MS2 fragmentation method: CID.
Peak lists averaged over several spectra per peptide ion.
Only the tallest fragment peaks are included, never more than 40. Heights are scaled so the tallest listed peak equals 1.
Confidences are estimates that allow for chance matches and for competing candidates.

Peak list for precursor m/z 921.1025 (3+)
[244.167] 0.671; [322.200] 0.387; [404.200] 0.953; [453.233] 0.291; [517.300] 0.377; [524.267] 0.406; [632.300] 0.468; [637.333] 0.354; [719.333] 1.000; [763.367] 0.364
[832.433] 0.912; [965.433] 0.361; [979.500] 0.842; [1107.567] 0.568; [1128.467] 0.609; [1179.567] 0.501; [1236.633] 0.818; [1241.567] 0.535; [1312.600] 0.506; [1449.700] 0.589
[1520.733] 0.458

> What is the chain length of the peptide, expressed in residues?
The peptide is 25 residues long.

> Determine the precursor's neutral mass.
2760.286 Da, from (m/z − 1.00728) × 3.

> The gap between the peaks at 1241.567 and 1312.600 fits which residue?
Subtraction gives 71.033, which matches the residue mass of alanine (A) (71.037).

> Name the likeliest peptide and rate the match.
AIHMALNC(cam)C(cam)GIAGGVEQFISDIC(cam)PK
Est. probability: 0.99

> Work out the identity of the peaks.
244.167 = y2, 322.200 = b3, 404.200 = y3, 453.233 = b4, 517.300 = y4, 524.267 = b5, 632.300 = y5, 637.333 = b6, 719.333 = y6, 763.367 = b15^2+, 832.433 = y7, 965.433 = b18^2+, 979.500 = y8, 1107.567 = y9, 1128.467 = b10, 1179.567 = b22^2+, 1236.633 = y10, 1241.567 = b11, 1312.600 = b12, 1449.700 = y13, 1520.733 = y14

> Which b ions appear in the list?
b3, b4, b5, b6, b10, b11, b12, b15, b18 and b22.